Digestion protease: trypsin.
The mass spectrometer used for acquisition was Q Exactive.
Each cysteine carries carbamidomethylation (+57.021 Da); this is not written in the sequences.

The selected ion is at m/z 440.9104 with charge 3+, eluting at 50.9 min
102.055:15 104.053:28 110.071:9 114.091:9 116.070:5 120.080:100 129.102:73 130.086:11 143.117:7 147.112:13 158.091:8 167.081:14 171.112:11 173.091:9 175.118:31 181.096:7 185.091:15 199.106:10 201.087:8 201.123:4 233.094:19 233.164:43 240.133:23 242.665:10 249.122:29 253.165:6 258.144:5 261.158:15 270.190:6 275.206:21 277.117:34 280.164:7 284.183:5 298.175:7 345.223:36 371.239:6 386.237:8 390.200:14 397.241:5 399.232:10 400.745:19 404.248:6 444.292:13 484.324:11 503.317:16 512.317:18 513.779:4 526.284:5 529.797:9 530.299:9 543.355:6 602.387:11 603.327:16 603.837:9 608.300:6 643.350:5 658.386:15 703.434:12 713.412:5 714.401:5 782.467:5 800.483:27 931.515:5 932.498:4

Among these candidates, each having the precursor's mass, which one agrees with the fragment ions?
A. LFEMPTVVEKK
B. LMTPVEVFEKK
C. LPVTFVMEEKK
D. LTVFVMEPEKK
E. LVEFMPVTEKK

LFEMPTVVEKK, candidate A. How many b and y ions does each candidate match? 11 for A, 3 for B, 3 for C, 3 for D and 3 for E.

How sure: 99%
Annotation: 147.112 is y1 +K, 275.206 is y2 +K, 404.248 is y3 +E, 503.317 is y4 +V, 602.387 is y5 +V, 703.434 is y6 +T, 800.483 is y7 +P, 400.745 is y7^2, 931.515 is y8 +M, 261.158 is b2 +LF, 390.200 is b3 +E, 129.102 is y1-H2O, 130.086 is y1-NH3, 386.237 is y3-H2O, 782.467 is y7-H2O, 233.164 is a2, 280.164 is int PTV-H2O, 298.175 is int PTV, 397.241 is int PTVV, 526.284 is int PTVVE, 102.055 is immonium E, 104.053 is immonium M, 120.080 is immonium F
Another precursor seems to contribute: IRELMAEEKDVVGLR (4+, m/z 440.24): 175.118 is y1, 270.190 is b2, 345.223 is y3, 399.232 is b3, 444.292 is y4, 512.317 is b4, 543.355 is y5, 658.386 is y6